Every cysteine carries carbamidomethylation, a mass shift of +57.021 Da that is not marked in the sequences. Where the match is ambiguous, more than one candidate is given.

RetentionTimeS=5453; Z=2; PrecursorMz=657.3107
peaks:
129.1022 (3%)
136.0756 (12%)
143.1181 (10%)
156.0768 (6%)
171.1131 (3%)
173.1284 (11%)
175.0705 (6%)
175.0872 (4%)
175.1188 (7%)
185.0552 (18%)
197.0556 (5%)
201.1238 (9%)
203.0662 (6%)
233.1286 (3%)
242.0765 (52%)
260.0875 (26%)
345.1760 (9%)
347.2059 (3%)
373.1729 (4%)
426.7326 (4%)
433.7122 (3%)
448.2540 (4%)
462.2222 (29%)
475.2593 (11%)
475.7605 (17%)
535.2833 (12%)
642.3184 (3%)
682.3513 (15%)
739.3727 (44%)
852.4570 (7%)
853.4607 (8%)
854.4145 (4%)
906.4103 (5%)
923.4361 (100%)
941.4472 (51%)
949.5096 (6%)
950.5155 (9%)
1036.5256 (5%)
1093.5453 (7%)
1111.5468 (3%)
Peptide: DSGLW(ox)GFSTATR [90%]
Molecular formula: C57H84N16O20
Calculated mass: 1312.6048 Da
Precursor error: +1.6 ppm
Matched intensity: 76%
Backbone bonds with an ion: 9 of 11
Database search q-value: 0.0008
Species: Saccharomyces cerevisiae
Order not shown by the fragments: D1-S2, A10-T11
Marked peaks: 175.1188 y1 | 347.2059 y3 | 448.2540 y4 | 535.2833 y5 | 682.3513 y6 | 739.3727 y7 | 941.4472 y8 | 1111.5468 y10 | 203.0662 b2 | 260.0875 b3 | 373.1729 b4 | 923.4361 y8-H2O | 462.2222 y8-H2O++ | 1036.5256 y9-H2O | 1093.5453 y10-H2O | 185.0552 b2-H2O | 242.0765 b3-H2O | 175.0705 a2 | 345.1760 a4 | 143.1181 GL-CO internal | 171.1131 GL internal

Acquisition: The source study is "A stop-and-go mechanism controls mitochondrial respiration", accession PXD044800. Biological source: Saccharomyces cerevisiae. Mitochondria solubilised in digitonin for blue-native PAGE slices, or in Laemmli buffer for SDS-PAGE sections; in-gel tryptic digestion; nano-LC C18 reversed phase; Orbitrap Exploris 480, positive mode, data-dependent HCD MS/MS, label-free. Experimental condition: material: mitochondria. Proteolysis was carried out with trypsin. Note that the instrument was Orbitrap Exploris 480.